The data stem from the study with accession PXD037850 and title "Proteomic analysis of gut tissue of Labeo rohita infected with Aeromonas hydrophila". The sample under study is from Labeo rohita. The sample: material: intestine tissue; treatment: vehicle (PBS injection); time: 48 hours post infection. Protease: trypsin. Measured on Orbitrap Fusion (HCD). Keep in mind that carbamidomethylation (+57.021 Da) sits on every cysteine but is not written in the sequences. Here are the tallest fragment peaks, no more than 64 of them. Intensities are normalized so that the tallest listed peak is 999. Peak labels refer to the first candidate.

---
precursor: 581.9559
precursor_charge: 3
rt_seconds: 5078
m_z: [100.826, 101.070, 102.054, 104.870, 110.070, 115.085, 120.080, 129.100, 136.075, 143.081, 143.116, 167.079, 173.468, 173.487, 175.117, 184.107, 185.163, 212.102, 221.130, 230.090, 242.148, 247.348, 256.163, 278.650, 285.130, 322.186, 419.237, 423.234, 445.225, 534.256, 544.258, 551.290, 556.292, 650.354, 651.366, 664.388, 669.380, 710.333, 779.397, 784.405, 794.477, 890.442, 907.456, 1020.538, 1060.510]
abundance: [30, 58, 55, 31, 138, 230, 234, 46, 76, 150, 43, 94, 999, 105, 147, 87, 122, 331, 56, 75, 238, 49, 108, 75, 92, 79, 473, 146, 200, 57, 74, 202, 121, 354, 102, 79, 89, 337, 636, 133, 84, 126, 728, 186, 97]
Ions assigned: 175.117 -> y1+ +R | 322.186 -> y2+ +F | 419.237 -> y3+ +P | 556.292 -> y4+ +H | 278.650 -> y4++ | 669.380 -> y5+ +L | 784.405 -> y6+ +D | 1060.510 -> y8+ +FE | 710.333 -> y11++ +PDF | 544.258 -> y13+++ +PN | 102.054 -> imm(E) | 110.070 -> imm(H) | 120.080 -> imm(F)
Suggested sequence: IPNPDFFEDLHPFR
Est. probability: 99%
Monoisotopic mass: 1742.8417 Da
Share of listed intensity explained: 26%
Bonds covered: 9 of 13
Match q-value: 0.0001
Observed mass: 1742.846 Da